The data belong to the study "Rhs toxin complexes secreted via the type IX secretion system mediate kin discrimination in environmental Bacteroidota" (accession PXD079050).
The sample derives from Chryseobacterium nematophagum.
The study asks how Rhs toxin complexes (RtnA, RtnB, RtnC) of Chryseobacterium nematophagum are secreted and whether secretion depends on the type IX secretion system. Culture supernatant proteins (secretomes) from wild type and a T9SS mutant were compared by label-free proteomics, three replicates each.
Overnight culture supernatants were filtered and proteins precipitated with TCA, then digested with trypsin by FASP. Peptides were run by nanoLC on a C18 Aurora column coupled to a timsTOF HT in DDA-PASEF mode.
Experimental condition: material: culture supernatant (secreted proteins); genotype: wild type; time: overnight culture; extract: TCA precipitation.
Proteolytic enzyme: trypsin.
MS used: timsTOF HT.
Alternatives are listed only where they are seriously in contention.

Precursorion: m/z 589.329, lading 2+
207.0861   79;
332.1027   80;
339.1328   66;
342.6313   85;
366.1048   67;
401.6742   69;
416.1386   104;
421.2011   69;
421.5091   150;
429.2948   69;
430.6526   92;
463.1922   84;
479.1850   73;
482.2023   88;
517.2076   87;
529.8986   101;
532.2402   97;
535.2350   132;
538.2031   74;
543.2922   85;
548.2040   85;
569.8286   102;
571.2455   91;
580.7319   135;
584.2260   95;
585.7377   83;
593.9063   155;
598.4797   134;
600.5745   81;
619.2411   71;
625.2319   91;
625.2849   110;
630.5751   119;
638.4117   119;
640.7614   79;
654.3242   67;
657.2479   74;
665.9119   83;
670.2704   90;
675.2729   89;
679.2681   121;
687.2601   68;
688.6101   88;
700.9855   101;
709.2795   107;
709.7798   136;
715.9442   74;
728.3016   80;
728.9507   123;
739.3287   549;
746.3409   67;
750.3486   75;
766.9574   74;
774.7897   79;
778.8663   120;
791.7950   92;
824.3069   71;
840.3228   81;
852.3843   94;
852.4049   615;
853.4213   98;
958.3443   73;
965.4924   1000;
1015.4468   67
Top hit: VILLNSDEFK
Confidence: fairly high, 90%
Other possibilities: -
Modifications: none
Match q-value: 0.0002
Measured neutral mass: 1176.643 Da
Assignments: 625.2849 is y5, 739.3287 is y6, 852.4049 is y7, 965.4924 is y8